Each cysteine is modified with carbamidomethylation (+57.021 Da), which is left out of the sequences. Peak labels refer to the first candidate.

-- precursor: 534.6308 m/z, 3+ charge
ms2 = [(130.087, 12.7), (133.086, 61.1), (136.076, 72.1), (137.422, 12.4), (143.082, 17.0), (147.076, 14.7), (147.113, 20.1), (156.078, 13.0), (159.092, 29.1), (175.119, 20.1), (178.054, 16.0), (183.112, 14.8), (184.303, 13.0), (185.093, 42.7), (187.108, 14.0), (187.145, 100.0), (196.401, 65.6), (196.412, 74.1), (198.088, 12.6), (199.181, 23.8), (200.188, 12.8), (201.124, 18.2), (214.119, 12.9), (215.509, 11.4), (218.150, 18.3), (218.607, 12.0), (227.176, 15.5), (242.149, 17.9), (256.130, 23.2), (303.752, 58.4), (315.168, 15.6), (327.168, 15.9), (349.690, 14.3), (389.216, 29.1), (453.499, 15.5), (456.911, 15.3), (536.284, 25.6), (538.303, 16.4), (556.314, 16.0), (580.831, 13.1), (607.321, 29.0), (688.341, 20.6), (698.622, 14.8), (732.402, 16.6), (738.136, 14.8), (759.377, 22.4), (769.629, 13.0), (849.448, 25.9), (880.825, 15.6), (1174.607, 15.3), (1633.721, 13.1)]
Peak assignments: none
Leading candidate: no peptide assigned
Measured neutral mass: 1600.871 Da

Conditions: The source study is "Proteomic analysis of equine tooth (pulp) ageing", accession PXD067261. The specimen is from Equus caballus. Recorded for this sample: material: dental pulp of cheek tooth; extract: guanidine hydrochloride extract. The digesting enzyme was trypsin. The data come from Q Exactive HF.